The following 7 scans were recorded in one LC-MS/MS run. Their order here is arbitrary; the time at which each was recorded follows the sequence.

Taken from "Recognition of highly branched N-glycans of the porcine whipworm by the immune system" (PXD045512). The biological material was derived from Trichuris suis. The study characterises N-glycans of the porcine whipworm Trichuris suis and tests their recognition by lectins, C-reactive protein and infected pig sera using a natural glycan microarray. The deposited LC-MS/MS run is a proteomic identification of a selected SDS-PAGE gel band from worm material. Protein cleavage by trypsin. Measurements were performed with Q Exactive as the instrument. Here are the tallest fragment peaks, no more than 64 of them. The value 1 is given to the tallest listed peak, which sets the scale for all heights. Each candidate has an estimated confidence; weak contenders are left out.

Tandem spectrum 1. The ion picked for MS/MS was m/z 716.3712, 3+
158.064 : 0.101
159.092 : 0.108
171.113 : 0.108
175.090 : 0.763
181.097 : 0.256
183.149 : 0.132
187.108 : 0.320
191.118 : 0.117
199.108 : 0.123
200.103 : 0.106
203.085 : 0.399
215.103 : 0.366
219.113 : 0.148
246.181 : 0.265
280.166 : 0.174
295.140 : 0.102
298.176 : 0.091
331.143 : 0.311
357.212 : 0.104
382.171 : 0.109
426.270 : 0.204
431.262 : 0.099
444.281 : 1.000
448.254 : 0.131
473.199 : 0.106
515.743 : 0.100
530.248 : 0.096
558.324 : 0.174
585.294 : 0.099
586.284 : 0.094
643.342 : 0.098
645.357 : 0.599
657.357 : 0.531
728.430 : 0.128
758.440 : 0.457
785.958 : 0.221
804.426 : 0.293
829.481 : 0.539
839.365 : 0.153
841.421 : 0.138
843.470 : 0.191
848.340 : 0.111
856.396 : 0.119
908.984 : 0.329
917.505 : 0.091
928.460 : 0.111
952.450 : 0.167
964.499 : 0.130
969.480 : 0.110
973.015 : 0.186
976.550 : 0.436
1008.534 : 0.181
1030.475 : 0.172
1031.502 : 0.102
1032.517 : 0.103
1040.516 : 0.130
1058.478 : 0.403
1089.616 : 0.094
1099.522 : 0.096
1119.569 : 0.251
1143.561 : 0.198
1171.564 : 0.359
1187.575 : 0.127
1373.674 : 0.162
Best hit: MAQMN(+0.98)DRPIIFALSNPTVK (0.99)
Identified fragments: 246.181 -> y2 | 444.281 -> y4 | 558.324 -> y5 | 645.357 -> y6 | 758.440 -> y7 | 829.481 -> y8 | 976.550 -> y9 | 785.958 -> y14 2+ | 843.470 -> y15 2+ | 908.984 -> y16 2+ | 973.015 -> y17 2+ | 1008.534 -> y18 2+ | 203.085 -> b2 | 331.143 -> b3 | 848.340 -> b7 | 473.199 -> b8 2+ | 1058.478 -> b9 | 1171.564 -> b10 | 586.284 -> b10 2+ | 426.270 -> y4-H2O | 964.499 -> y17-NH3 2+ | 175.090 -> a2 | 1030.475 -> a9 | 1143.561 -> a10 | 171.113 -> int(PT-CO) | 181.097 -> int(PT-H2O) | 191.118 -> int(FA-CO) | 199.108 -> int(PT) | 200.103 -> int(AQ) | 219.113 -> int(FA) | 280.166 -> int(PTV-H2O) | 298.176 -> int(PTV)
Eluted at 35.4 min

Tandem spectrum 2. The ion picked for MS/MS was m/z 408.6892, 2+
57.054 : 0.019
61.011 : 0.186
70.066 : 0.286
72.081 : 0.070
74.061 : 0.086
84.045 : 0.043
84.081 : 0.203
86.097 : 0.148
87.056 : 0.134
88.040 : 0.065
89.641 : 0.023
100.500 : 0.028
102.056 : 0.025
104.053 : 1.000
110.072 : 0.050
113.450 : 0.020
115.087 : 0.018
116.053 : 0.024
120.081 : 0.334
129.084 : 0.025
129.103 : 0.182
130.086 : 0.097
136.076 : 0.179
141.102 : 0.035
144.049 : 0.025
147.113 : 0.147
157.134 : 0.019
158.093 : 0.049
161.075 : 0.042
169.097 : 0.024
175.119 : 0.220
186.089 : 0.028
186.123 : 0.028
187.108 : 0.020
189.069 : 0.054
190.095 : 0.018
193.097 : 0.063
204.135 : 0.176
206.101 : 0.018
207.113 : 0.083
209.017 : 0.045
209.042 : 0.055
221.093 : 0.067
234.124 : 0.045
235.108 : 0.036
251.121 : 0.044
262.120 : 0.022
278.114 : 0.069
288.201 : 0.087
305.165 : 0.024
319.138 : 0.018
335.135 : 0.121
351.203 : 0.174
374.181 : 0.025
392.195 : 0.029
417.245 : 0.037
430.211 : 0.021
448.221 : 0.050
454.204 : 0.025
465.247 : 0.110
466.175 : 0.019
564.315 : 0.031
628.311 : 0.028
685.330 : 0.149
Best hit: MGYNFGK (0.99)
Identified fragments: 147.113 -> y1 | 204.135 -> y2 | 351.203 -> y3 | 465.247 -> y4 | 628.311 -> y5 | 685.330 -> y6 | 189.069 -> b2 | 466.175 -> b4 | 129.103 -> y1-H2O | 130.086 -> y1-NH3 | 186.123 -> y2-H2O | 187.108 -> y2-NH3 | 448.221 -> y4-NH3 | 161.075 -> a2 | 193.097 -> int(GY-CO) | 221.093 -> int(GY) | 234.124 -> int(NF-CO) | 262.120 -> int(NF) | 278.114 -> int(YN) | 319.138 -> int(NFG) | 335.135 -> int(GYN) | 84.081 -> immonium K-NH3 | 87.056 -> immonium N | 104.053 -> immonium M | 120.081 -> immonium F | 136.076 -> immonium Y
Eluted at 24.9 min

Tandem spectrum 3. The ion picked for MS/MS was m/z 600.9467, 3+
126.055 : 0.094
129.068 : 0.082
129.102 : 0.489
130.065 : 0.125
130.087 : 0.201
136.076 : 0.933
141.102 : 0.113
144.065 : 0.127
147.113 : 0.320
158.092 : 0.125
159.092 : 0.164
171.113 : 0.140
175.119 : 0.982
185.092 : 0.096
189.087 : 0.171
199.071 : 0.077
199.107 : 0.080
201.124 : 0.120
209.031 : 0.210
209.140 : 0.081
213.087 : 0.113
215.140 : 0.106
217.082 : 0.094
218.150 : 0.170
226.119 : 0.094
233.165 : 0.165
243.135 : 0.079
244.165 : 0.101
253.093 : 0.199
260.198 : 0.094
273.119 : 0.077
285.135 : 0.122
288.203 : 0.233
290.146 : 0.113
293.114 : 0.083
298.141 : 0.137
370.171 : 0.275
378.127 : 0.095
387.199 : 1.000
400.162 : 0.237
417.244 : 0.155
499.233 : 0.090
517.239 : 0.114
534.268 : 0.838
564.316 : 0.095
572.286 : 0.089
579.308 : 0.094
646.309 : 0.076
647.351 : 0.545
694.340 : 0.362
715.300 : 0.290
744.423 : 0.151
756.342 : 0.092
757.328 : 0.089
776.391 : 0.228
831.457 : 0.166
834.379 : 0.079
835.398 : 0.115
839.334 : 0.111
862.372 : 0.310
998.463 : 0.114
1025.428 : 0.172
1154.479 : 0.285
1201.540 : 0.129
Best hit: N(+0.98)TVFHDFYELFPDR (0.98)
Identified fragments: 175.119 -> y1 | 290.146 -> y2 | 387.199 -> y3 | 534.268 -> y4 | 647.351 -> y5 | 776.391 -> y6 | 1201.540 -> y9 | 217.082 -> b2 | 715.300 -> b6 | 862.372 -> b7 | 1025.428 -> b8 | 1154.479 -> b9 | 756.342 -> b12 2+ | 158.092 -> y1-NH3 | 273.119 -> y2-NH3 | 370.171 -> y3-NH3 | 517.239 -> y4-NH3 | 199.071 -> b2-H2O | 298.141 -> b3-H2O | 189.087 -> a2 | 834.379 -> a7 | 185.092 -> int(PD-CO) | 201.124 -> int(TV) | 213.087 -> int(PD) | 215.140 -> int(EL-CO) | 243.135 -> int(EL) | 253.093 -> int(HD) | 285.135 -> int(FH) | 293.114 -> int(YE) | 400.162 -> int(FHD) | 499.233 -> int(VFHD) | 136.076 -> immonium Y
Eluted at 41.5 min

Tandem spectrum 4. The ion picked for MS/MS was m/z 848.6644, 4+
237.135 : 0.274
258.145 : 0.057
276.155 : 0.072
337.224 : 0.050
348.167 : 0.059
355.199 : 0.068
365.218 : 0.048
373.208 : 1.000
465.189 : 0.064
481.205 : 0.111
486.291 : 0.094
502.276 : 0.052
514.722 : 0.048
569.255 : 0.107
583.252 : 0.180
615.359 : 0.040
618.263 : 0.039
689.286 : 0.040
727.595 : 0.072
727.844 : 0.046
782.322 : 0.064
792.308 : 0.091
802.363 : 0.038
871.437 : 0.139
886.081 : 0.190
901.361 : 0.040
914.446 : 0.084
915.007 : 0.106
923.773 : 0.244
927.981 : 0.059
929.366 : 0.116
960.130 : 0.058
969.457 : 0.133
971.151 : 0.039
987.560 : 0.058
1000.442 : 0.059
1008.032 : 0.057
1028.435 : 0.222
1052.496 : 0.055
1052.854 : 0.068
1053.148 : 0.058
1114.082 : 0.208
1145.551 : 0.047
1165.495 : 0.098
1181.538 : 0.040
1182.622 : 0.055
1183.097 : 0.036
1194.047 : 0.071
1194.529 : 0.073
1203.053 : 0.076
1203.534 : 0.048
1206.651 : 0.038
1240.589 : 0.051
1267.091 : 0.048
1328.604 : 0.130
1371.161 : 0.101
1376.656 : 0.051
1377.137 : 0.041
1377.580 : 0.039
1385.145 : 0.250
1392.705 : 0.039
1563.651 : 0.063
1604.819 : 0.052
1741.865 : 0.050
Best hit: HVEDHC(+71.04)HVHPDADGYRPPVATPPGIHIPEK (0.90)
Identified fragments: 276.155 -> y2 | 373.208 -> y3 | 486.291 -> y4 | 987.560 -> y9 | 915.007 -> y17 2+ | 1008.032 -> y19 2+ | 1114.082 -> y21 2+ | 1182.622 -> y22 2+ | 971.151 -> y26 3+ | 1052.496 -> y28 3+ | 237.135 -> b2 | 481.205 -> b4 | 618.263 -> b5 | 792.308 -> b6 | 929.366 -> b7 | 465.189 -> b7 2+ | 1028.435 -> b8 | 514.722 -> b8 2+ | 1165.495 -> b9 | 583.252 -> b9 2+ | 1377.580 -> b11 | 689.286 -> b11 2+ | 1563.651 -> b13 | 782.322 -> b13 2+ | 1203.053 -> b21 2+ | 802.363 -> b21 3+ | 1328.604 -> b24 2+ | 886.081 -> b24 3+ | 1385.145 -> b25 2+ | 923.773 -> b25 3+ | 969.457 -> b26 3+ | 258.145 -> y2-H2O | 355.199 -> y3-H2O | 348.167 -> b3-H2O | 1194.047 -> b21-H2O 2+ | 1194.529 -> b21-NH3 2+ | 1376.656 -> b25-NH3 2+ | 1000.442 -> a8 | 365.218 -> int(PPVA) | 502.276 -> int(PPGIH) | 615.359 -> int(PPGIHI)
Eluted at 26.5 min

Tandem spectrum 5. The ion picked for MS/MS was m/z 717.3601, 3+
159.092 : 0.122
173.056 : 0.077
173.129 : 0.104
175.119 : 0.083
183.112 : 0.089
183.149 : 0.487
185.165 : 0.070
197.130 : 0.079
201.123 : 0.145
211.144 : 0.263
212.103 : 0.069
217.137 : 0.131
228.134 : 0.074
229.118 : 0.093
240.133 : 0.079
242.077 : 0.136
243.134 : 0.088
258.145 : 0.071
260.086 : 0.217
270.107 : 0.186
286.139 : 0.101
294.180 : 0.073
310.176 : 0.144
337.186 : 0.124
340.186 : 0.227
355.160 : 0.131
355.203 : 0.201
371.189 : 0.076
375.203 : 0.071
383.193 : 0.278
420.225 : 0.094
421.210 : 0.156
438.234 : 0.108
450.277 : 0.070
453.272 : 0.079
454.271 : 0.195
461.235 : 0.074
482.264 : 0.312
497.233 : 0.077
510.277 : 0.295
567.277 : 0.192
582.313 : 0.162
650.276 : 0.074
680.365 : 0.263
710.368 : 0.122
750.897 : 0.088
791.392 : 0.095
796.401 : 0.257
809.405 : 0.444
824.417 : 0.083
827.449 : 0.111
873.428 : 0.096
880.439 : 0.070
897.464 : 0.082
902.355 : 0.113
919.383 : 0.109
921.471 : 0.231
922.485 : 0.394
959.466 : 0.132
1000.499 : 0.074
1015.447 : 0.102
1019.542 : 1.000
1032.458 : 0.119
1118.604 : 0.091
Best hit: DGSIYNPN(+0.98)GIVPLELEQYK (0.90)
Identified fragments: 310.176 -> y2 | 438.234 -> y3 | 567.277 -> y4 | 680.365 -> y5 | 809.405 -> y6 | 922.485 -> y7 | 1019.542 -> y8 | 510.277 -> y8 2+ | 1118.604 -> y9 | 750.897 -> y13 2+ | 173.056 -> b2 | 260.086 -> b3 | 650.276 -> b6 | 919.383 -> b9 | 1032.458 -> b10 | 420.225 -> y3-H2O | 421.210 -> y3-NH3 | 791.392 -> y6-H2O | 880.439 -> y15-H2O 2+ | 242.077 -> b3-H2O | 355.160 -> b4-H2O | 902.355 -> b9-NH3 | 1015.447 -> b10-NH3 | 173.129 -> int(SI-CO) | 183.112 -> int(SI-H2O) | 183.149 -> int(PL-CO) | 197.130 -> int(VP) | 201.123 -> int(SI) | 211.144 -> int(PL) | 212.103 -> int(NP) | 240.133 -> int(GSI-H2O) | 243.134 -> int(LE) | 258.145 -> int(GSI) | 270.107 -> int(PN(+0.98)G) | 286.139 -> int(N(+0.98)GI) | 340.186 -> int(PLE) | 371.189 -> int(LEQ) | 383.193 -> int(PN(+0.98)GI) | 453.272 -> int(PLEL) | 482.264 -> int(PN(+0.98)GIV) | 582.313 -> int(PLELE) | 710.368 -> int(PLELEQ)
Eluted at 40.2 min

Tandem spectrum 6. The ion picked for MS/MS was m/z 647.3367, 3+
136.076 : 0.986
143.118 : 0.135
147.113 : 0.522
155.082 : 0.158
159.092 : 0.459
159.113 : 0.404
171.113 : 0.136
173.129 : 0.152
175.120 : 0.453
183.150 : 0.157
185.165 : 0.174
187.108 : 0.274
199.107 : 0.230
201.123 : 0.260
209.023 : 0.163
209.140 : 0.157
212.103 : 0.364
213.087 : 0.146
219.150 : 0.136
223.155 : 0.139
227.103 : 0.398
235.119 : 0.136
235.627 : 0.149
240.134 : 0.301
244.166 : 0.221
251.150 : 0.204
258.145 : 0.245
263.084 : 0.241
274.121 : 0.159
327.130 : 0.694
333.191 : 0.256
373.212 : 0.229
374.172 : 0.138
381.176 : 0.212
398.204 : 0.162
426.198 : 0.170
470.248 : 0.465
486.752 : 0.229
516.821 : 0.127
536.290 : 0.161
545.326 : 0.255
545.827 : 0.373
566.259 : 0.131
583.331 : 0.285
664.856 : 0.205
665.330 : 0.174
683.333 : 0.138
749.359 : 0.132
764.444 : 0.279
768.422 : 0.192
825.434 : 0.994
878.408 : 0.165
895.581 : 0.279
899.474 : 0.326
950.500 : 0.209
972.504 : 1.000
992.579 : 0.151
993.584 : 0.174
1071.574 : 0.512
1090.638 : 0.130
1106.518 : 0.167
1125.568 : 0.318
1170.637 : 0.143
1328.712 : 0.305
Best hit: VSPNDVGTVVFGNAIHSAR (0.99)
Identified fragments: 175.120 -> y1 | 333.191 -> y3 | 470.248 -> y4 | 235.627 -> y4 2+ | 583.331 -> y5 | 768.422 -> y7 | 825.434 -> y8 | 972.504 -> y9 | 486.752 -> y9 2+ | 1071.574 -> y10 | 536.290 -> y10 2+ | 1170.637 -> y11 | 1328.712 -> y13 | 664.856 -> y13 2+ | 187.108 -> b2 | 398.204 -> b4 | 381.176 -> b4-NH3 | 950.500 -> b10-H2O | 159.113 -> a2 | 240.134 -> int(VGT-H2O) | 258.145 -> int(VGT) | 327.130 -> int(PND) | 426.198 -> int(PNDV)
Eluted at 32.7 min

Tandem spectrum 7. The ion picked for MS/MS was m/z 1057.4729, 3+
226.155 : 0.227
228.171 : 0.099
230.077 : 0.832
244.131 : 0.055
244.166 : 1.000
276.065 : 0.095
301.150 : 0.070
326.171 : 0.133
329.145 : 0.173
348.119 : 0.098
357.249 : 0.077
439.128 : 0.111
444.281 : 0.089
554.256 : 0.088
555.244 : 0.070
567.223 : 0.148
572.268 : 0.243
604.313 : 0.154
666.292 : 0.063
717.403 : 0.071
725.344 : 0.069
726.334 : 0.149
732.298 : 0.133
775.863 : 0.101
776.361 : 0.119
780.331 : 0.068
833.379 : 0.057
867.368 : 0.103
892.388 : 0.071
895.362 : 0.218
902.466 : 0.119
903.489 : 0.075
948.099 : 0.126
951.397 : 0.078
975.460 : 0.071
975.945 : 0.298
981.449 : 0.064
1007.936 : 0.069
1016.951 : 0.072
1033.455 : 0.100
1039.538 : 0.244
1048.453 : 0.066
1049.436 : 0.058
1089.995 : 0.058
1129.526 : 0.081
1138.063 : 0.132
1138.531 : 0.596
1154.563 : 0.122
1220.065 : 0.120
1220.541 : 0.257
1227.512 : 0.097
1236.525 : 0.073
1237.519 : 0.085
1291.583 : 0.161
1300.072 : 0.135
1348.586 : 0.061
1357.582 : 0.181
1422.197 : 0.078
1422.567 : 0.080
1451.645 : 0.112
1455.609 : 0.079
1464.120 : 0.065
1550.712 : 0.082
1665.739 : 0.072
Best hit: DNVKDC(+57.02)YPLDGQ(+0.98)VDVC(+57.02)HDHGQIC(+57.02)SLPK (0.95)
Identified fragments: 244.166 -> y2 | 357.249 -> y3 | 444.281 -> y4 | 604.313 -> y5 | 717.403 -> y6 | 902.466 -> y8 | 1039.538 -> y9 | 1154.563 -> y10 | 1451.645 -> y12 | 726.334 -> y12 2+ | 1550.712 -> y13 | 775.863 -> y13 2+ | 1665.739 -> y14 | 833.379 -> y14 2+ | 975.945 -> y17 2+ | 1033.455 -> y18 2+ | 1089.995 -> y19 2+ | 1138.531 -> y20 2+ | 1220.065 -> y21 2+ | 1300.072 -> y22 2+ | 1357.582 -> y23 2+ | 230.077 -> b2 | 329.145 -> b3 | 572.268 -> b5 | 732.298 -> b6 | 895.362 -> b7 | 1220.541 -> b10 | 1227.512 -> b21 2+ | 1464.120 -> b25 2+ | 226.155 -> y2-H2O | 1129.526 -> y20-H2O 2+ | 1348.586 -> y23-H2O 2+ | 554.256 -> b5-H2O | 555.244 -> b5-NH3 | 1455.609 -> b25-NH3 2+ | 301.150 -> a3 | 867.368 -> a7 | 228.171 -> int(VK) | 244.131 -> int(KD) | 276.065 -> int(DC(+57.02)) | 326.171 -> int(PLD) | 439.128 -> int(DC(+57.02)Y) | 567.223 -> int(KDC(+57.02)Y) | 776.361 -> y13 2+ isotope
Eluted at 29.7 min